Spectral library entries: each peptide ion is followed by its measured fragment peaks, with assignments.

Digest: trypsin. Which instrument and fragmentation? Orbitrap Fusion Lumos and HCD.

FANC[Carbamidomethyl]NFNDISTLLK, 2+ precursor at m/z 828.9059
141.066 4
147.112 15 y1
151.911 4
153.479 4
155.081 5
178.265 100
191.117 19 a2
196.449 4
203.122 6
215.764 4
219.112 13 b2
260.196 13 y2
275.081 10 internal NC[Carbamidomethyl]
286.004 5
307.568 5
333.155 11 b3
373.281 7 y3
412.579 5
474.329 11 y4
508.191 6
513.519 5
561.361 24 y5
674.442 14 y6
789.470 6 y7
790.471 8
812.447 9
903.513 25 y8
1050.580 16 y9
1059.328 5
1164.621 19 y10
1246.153 7
1324.651 16 y11
1336.002 5
1512.893 5
1559.797 6
Certainty: 0.99

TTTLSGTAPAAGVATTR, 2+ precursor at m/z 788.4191
133.902 2
144.661 2
157.096 3 internal GV
159.111 2
163.050 2
175.107 3 a2
175.118 6 y1
178.261 28
178.271 8
185.091 7 b2-H2O
187.144 4
197.947 2
201.122 2 internal LS
203.102 4 b2
232.539 2
240.134 2 internal APA
249.536 2
268.128 10
286.139 22 b3-H2O
297.117 3
298.175 4
304.150 4 b3
332.398 2
353.215 2
361.218 5
377.214 3 y3
381.210 2
399.223 6 b4-H2O
407.644 2
417.235 2 b4
422.241 2 y9++
422.737 3
448.250 5 y4
450.233 2
468.245 5
486.259 4 b5-H2O
495.254 3
499.284 3
513.195 4
553.294 3
566.256 4
571.305 3 y13-H2O++
602.362 4
604.342 5 y6
626.314 5
675.378 3 y7
678.362 3 y15-H2O++
697.352 5
713.393 2
715.362 4 b8-H2O
733.725 2
746.411 2 y8
779.415 3 prec-H2O++
818.434 14
843.374 5
843.466 100 y9
914.503 29 y10
929.465 3
947.477 21
1003.840 2
1009.297 2
1015.551 17 y11
1046.545 14
1054.563 4 y12-H2O
1072.572 41 y12
1141.591 9 y13-H2O
1147.594 10
1159.603 56 y13
1262.619 9
1272.686 6 y14
1355.741 3 y15-H2O
1373.730 3 y15
1382.518 3
Certainty: 0.99

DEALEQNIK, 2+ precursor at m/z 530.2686
102.055 4 Imm-E
110.071 3
120.081 2
129.102 9 y1-H2O
130.086 3 y1-NH3
136.075 2
145.097 2
147.112 11 y1
157.133 10 internal AL-CO
158.092 2
171.113 2
173.092 4
173.128 2
175.118 6
178.257 2
178.266 20
181.060 18
183.113 2
185.055 2
185.128 4 internal AL
187.107 1
190.191 2
199.071 11
200.139 2
201.123 4
215.139 3 internal LE-CO
217.069 2
217.081 78 a2
229.117 3
240.097 3 internal EQ-H2O
243.109 2 internal QN
243.133 4 internal LE
245.076 100 b2
245.091 2
258.107 2 internal EQ
260.196 4 y2
268.899 2
270.107 2
277.406 1
285.833 2
298.103 5 b3-H2O
301.129 2
314.170 3 internal EAL
316.113 45 b3
342.166 1
354.141 6 internal EQN-H2O
357.214 2 y3-NH3
364.393 2
369.224 5
372.150 4 internal EQN
372.714 2 y6++
374.239 11 y3
401.214 4
429.197 4 b4
429.738 2
439.229 3
454.724 2
457.238 2
463.730 3
467.223 2
477.746 3
482.307 4
484.288 5 y4-H2O
485.234 6 internal LEQN
485.272 9 y4-NH3
502.297 21 y4
510.623 2
512.319 3
515.258 2
556.271 3
579.275 2
596.302 2
597.336 2
598.320 3
613.330 8 y5-H2O
614.318 2 y5-NH3
630.514 2
631.340 75 y5
631.399 3
635.200 2
641.365 2
652.327 2
669.356 4
676.339 3
743.339 3
744.355 2
744.423 62 y6
787.374 4
797.454 2 y7-H2O
798.437 2 y7-NH3
800.419 2
803.448 2
815.460 92 y7
830.373 9
873.408 2
874.438 3
926.494 2 y8-H2O
945.399 8
954.488 3
960.441 3
Certainty: 0.99